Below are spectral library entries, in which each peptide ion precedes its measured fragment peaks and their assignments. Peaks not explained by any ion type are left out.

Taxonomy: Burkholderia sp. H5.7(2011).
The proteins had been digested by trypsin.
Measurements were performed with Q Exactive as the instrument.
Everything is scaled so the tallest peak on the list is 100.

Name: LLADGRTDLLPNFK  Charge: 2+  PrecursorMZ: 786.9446
(120.081,18) = F immonium
(129.102,20) = y1-H2O
(130.086,6) = y1-NH3
(147.113,19) = y1
(199.181,20) = a2
(212.103,22) = PN internal
(227.176,7) = b2
(294.181,23) = y2
(359.171,8) = PNF internal
(391.199,7) = y3-NH3
(487.266,5) = y4-H2O
(488.250,21) = y4-NH3
(505.275,83) = y4
(580.824,26) = y10++
(673.844,16) = y12++
(730.396,6) = y13++
(731.437,6) = y6
(842.427,21) = b8
(955.509,26) = b9
(1040.605,21) = a10
(1068.605,100) = b10
(1279.705,25) = b12
Probability correct: 99%

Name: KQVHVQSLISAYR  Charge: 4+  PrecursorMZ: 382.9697
(120.081,12) = b2-H2O++
(136.075,12) = Y immonium
(175.118,42) = y1
(321.157,10) = y2-NH3
(338.180,30) = y2
(360.712,17) = b6++
(395.222,18) = b7-H2O++
(404.226,35) = b7++
(409.219,14) = y3
(451.763,8) = b8-H2O++
(496.249,100) = y4
Probability correct: 99%